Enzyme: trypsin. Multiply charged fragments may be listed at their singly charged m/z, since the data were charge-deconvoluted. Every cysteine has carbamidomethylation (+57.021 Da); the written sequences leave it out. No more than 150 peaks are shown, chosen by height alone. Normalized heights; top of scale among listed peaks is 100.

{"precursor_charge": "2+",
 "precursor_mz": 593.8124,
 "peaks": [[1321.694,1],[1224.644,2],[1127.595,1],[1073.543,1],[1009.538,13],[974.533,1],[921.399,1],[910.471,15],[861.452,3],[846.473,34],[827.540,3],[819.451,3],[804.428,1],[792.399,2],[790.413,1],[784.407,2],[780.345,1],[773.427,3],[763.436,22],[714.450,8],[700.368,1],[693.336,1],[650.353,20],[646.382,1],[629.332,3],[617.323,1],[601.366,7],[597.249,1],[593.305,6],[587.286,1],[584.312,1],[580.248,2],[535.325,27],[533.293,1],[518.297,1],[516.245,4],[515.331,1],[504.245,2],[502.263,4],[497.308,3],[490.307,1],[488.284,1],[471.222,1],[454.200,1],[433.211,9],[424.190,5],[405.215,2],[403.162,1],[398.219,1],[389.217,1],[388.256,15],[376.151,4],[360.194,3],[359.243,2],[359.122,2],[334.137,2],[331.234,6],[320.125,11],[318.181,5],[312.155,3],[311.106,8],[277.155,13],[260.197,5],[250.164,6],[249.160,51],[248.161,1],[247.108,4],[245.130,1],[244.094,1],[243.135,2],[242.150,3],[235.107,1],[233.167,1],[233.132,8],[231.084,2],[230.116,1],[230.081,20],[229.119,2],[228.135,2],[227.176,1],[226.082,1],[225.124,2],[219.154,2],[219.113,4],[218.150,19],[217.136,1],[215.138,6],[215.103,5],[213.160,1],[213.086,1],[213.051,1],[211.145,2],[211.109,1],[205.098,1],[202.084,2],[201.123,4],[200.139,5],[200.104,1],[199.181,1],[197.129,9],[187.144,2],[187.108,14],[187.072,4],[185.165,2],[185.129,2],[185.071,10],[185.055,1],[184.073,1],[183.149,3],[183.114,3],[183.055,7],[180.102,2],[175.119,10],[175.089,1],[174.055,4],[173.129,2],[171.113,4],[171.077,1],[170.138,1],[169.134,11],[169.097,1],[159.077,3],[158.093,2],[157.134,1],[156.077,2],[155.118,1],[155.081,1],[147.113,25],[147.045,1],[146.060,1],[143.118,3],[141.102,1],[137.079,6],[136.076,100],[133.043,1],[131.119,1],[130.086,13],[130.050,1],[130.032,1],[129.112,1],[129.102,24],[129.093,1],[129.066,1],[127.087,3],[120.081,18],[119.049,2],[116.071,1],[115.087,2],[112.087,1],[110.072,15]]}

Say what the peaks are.
120.081 imm F | 129.102 y1-H2O | 130.086 y1-NH3 | 136.076 imm Y | 137.079 imm Y iso1 | 143.118 GL-CO internal | 147.113 y1 | 157.134 LA-CO internal | 171.113 GL internal | 185.129 LA internal | 200.139 y2-H2O | 201.123 y2-NH3 | 205.098 FG internal | 218.150 y2 | 219.154 y2 iso1 | 229.119 ID internal | 242.150 GLA internal | 249.160 a2 | 250.164 a2 iso1 | 277.155 b2 | 311.106 YM(+15.99) internal | 318.181 FGL internal | 320.125 DFG internal | 331.234 y3 | 360.194 b3-CH4SO | 376.151 M(+15.99)ID internal | 388.256 y4 | 389.217 FGLA internal | 424.190 b3 | 433.211 IDFG internal | 518.297 y5-NH3 | 535.325 y5 | 650.353 y6 | 763.436 y7 | 846.473 y8-CH4SO | 910.471 y8 | 1009.538 y9-CH4SO | 1073.543 y9

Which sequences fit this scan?
LYM(+15.99)IDFGLAK - 99%

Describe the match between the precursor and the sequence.
The m/z calculates to 593.8125, so the error is -0.1 ppm.